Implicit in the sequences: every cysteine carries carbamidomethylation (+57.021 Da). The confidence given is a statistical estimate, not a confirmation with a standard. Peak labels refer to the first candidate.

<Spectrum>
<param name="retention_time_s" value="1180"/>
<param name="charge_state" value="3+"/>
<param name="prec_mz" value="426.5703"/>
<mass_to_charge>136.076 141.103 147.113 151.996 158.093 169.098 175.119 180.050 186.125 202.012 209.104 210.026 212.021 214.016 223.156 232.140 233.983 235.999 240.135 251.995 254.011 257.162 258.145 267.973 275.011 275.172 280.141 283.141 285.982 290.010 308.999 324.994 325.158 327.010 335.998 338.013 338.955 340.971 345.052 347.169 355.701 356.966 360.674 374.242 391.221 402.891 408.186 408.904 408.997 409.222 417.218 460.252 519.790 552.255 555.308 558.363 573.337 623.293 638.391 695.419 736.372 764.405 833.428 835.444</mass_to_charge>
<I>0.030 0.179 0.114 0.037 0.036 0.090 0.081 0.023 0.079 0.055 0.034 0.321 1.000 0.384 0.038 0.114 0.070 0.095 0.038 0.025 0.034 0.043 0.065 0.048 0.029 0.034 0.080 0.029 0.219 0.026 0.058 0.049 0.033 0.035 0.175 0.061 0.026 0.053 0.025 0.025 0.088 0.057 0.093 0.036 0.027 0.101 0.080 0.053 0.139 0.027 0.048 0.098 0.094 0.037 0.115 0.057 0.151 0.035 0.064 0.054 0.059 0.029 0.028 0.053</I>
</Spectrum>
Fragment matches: a2 = 141.103 | y1 = 147.113 | b2 = 169.098 | b3 = 240.135 | y2-18 = 257.162 | y2-17 = 258.145 | y2 = 275.172 | b8^2+ = 360.674 | y3 = 374.242 | y12^3+ = 402.891 | y10^2+ = 519.790 | y11^2+ = 555.308 | y5 = 558.363 | y6 = 695.419
Candidates:
1) APAGGTQHALVQK (0.99)
Chemical formula: C55H92N18O17
Cleavages seen: 8 of 12
Species: Chlamydomonas reinhardtii
Neutral mass: 1276.689 Da
Residues the ladder does not order: G4-Q7, A9-L10

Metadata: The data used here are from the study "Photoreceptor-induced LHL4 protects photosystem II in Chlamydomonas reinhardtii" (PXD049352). Sample origin: Chlamydomonas reinhardtii. The protein sample was treated with trypsin for digestion. Data acquired on Orbitrap Exploris 480.